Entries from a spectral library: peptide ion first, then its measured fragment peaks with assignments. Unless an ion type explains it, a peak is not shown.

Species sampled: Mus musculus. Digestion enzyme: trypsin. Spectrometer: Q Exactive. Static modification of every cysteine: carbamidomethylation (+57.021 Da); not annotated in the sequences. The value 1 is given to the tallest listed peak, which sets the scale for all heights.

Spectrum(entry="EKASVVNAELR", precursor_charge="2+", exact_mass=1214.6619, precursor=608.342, Mz=[175.1196, 240.1352, 258.1460, 288.2046, 311.1735, 329.1836, 543.8174, 599.3369, 599.8311, 602.3263, 701.3986, 800.4614, 887.4992, 958.5355], h=[0.13, 0.76, 0.17, 0.23, 0.14, 0.23, 0.08, 0.42, 0.18, 0.23, 0.69, 0.28, 0.60, 1.00], ion=["y1", "b2-H2O", "b2", "y2", "b3-H2O", "b3", "y10++", "parent-H2O++", "parent-NH3++", "y5", "y6", "y7", "y8", "y9"])
P(correct): 99%

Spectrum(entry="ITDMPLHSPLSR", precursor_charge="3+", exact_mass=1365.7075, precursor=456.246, Mz=[104.0537, 110.0718, 173.1293, 175.1194, 183.1503, 187.1448, 197.1301, 201.1239, 211.1452, 215.1401, 217.0825, 225.0986, 330.1667, 339.6877, 344.1257, 348.2048, 348.6941, 405.2349, 444.7554, 453.7625, 472.2909, 510.2819, 519.2846, 559.3235, 576.7989, 618.3193, 618.8151, 627.3223, 696.3816, 809.4638, 810.4690, 906.5153], h=[0.31, 0.58, 0.77, 0.20, 0.24, 0.72, 0.12, 0.25, 0.25, 0.40, 0.23, 0.18, 0.09, 0.22, 0.10, 0.10, 0.85, 0.10, 0.41, 0.99, 0.59, 0.15, 0.61, 0.95, 0.33, 0.17, 0.17, 0.70, 1.00, 0.16, 0.16, 0.77], ion=["immonium M", "immonium H", "internal-LS-CO", "y1", "internal-PL-CO", "a2", "b2-H2O", "internal-LS", "internal-PL", "b2", "internal-TD", "internal-HS", "b3", "y6-H2O++", "internal-DMP", "internal-PLH", "y6++", "y7++", "y8-H2O++", "y8++", "y4", "y9-H2O++", "y9++", "y5", "y10++", "y11-H2O++", "y11-NH3++", "y11++", "y6", "y7", "y7 isotope", "y8"])
P(correct): 99%

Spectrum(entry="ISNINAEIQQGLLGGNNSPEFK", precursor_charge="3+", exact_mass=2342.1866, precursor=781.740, Mz=[101.0716, 120.0814, 129.1028, 147.1131, 294.1818, 297.1202, 297.1567, 299.1721, 315.1313, 315.1675, 400.2571, 428.2497, 520.2777, 531.7638, 596.3107, 607.3129, 613.3388, 721.3533, 724.3597, 725.3530, 742.3759, 835.4004, 838.4347, 855.4636, 892.4225, 932.4182, 949.4412, 983.5231, 1062.5270, 1151.5590, 1168.6040, 1232.6300], h=[0.10, 0.21, 0.06, 0.09, 0.16, 0.06, 0.07, 0.08, 0.07, 0.15, 0.09, 0.06, 0.40, 0.06, 0.06, 0.10, 0.09, 0.09, 0.06, 0.09, 0.19, 0.08, 0.05, 0.09, 0.27, 0.10, 1.00, 0.07, 0.39, 0.08, 0.18, 0.09], ion=["immonium Q", "immonium F", "y1-H2O", "y1", "y2", "internal-NAE-H2O", "b3-H2O", "internal-INA", "internal-NAE", "b3", "a4", "b4", "y4", "y10++", "b6-NH3", "y5", "b6", "y6", "b7-H2O", "b7-NH3", "b7", "y7", "b8-NH3", "b8", "y8", "y9-NH3", "y9", "b9", "y10", "b11-NH3", "b11", "y12"])
P(correct): 99%